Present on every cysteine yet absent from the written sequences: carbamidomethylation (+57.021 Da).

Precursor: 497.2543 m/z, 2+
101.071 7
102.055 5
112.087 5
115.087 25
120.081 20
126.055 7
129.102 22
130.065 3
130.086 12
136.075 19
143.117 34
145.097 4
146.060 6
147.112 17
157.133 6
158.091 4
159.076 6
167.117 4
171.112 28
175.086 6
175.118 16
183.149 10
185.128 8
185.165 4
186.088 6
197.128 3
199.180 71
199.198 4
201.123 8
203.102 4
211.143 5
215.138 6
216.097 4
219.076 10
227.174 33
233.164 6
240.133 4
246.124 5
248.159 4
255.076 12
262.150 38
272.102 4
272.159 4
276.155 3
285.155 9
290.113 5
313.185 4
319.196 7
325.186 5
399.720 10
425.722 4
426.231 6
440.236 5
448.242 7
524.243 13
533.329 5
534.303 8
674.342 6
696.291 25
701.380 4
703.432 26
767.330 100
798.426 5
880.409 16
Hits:
- LLAGDFDSR (99%)
Chemical formula: C43H68N12O15
Monoisotopic mass: 992.4927 Da
Error: +1.3 ppm
Matched intensity: 45%
Bond coverage: 6 of 8
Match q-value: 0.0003
Measured neutral mass: 992.494 Da
Order not shown by the fragments: G4-D5, F6-D7
Matched peaks: 175.118: y1, 262.150: y2, 524.243: y4, 696.291: y6, 767.330: y7, 880.409: y8, 227.174: b2, 158.091: y1-NH3, 199.180: a2, 157.133: internal LA-CO, 185.128: internal LA, 112.087: imm. R-NH3, 120.081: imm. F

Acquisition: organism=Marchantia polymorpha. Sample conditions: run type: fraction series; material: thallus with rhizoids; pooled conditions: Tak-1, Tak-2, Mpfer-1, Mpmri-1; extract: strong cation exchange fractionation; fraction: SCX fraction 6. Cleavage enzyme: trypsin. The measurements used Q Exactive Plus as the mass spectrometer and HCD for fragmentation.